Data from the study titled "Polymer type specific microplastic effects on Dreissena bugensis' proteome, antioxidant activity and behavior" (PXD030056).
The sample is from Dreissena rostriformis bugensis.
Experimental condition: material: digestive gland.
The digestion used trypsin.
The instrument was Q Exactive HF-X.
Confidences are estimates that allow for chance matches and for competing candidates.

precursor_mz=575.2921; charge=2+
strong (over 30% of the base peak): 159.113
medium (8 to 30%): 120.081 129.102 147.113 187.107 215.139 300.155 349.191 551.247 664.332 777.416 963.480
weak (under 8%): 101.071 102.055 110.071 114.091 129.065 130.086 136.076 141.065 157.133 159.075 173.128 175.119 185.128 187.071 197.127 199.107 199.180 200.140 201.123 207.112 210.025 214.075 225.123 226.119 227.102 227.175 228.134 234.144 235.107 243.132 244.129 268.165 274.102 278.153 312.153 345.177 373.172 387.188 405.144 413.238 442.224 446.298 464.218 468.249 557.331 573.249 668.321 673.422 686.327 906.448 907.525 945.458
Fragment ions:
y1 +K: 147.113
y2 +M: 278.153
y3 +A: 349.191
y4 +D: 464.218
y5 +S: 551.247
y6 +I: 664.332
y7 +L: 777.416
y9 +GE: 963.480
b2 +SV: 187.107
b3 +G: 244.129
b4 +E: 373.172
y1-H2O: 129.102
y1-NH3: 130.086
b3-H2O: 226.119
b5-H2O: 468.249
a2: 159.113
a4: 345.177
int. GE-CO: 159.075
int. IS-CO: 173.128
int. GE: 187.071
int. LI-CO: 199.180
int. IS: 201.123
int. EL-CO: 215.139
int. EL-H2O: 225.123
int. LI: 227.175
int. EL: 243.132
int. SDA: 274.102
int. GEL: 300.155
int. ISDA: 387.188
int. SDAM: 405.144
int. GELI: 413.238
immonium E: 102.055
What it could be:
* SVGELISDAMK (confidence 99%)
Modifications: none | Calculated mass: 1148.5747 Da | Mass error: -4.4 ppm